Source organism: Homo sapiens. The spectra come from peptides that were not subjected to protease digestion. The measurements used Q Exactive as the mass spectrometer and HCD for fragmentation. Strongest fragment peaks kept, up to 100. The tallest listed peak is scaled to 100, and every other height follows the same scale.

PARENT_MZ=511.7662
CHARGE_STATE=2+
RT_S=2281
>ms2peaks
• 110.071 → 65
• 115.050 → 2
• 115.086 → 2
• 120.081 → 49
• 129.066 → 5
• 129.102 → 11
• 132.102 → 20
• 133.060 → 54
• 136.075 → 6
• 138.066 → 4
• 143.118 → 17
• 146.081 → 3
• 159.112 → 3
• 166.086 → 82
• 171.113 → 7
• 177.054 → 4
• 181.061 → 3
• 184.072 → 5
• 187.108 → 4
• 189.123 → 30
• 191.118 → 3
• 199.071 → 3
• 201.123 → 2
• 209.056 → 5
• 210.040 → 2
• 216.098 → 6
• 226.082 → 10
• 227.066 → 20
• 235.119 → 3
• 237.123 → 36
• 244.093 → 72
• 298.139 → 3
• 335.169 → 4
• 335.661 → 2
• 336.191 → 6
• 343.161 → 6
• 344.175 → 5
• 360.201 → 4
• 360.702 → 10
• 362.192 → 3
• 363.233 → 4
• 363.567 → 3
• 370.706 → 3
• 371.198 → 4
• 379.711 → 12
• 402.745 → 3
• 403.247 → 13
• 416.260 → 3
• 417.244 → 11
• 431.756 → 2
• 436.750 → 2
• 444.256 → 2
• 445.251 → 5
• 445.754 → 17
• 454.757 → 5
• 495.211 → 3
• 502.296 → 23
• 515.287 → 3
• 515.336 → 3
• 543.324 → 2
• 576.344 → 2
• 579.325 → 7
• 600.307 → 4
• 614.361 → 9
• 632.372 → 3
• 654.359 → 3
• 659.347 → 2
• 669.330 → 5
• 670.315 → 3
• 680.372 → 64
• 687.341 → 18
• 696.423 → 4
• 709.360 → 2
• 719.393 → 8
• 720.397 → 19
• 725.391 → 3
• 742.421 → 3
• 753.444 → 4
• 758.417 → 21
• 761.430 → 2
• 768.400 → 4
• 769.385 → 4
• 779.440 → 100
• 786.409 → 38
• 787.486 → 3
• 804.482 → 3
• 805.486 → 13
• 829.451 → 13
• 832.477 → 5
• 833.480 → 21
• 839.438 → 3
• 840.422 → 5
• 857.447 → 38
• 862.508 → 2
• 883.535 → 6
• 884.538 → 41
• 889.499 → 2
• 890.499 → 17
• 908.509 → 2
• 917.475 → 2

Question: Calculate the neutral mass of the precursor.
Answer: 1021.518 Da = 2 × (m/z − 1.00728).

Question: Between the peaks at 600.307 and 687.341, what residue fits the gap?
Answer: The residue matching the gap of 87.034 is serine (S), residue mass 87.032.

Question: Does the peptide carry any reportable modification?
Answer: No modification to report.

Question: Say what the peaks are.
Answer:
y1	166.086
y2	237.123
y3	336.191
y5	579.325
y6	680.372
y7	779.440
b2	244.093
b3	343.161
b5	600.307
b6	687.341
b6^2	344.175
b7	786.409
b8	857.447
y7-H2O	761.430
y8-H2O^2	445.251
b2-H2O	226.082
b2-NH3	227.066
b6-H2O	669.330
b6-NH3	670.315
b6-H2O^2	335.169
b6-NH3^2	335.661
b7-H2O	768.400
b7-NH3	769.385
b8-H2O	839.438
b8-NH3	840.422
a2	216.098
a6	659.347
a7	758.417
a8	829.451
internal VA-CO	143.118
internal SV-CO	159.112
internal VA	171.113
internal SV	187.108
internal VT	201.123
internal VTRS	444.256
imm(F)	120.081

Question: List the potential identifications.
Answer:
  DQVTRSVAF (prob. 99%)
Probably mixed in: HPRIASGLGL (2+, m/z 510.80): y1 132.102, y2 189.123, b2 235.119, b7 719.393, b8 832.477, y9 883.535, b9 889.499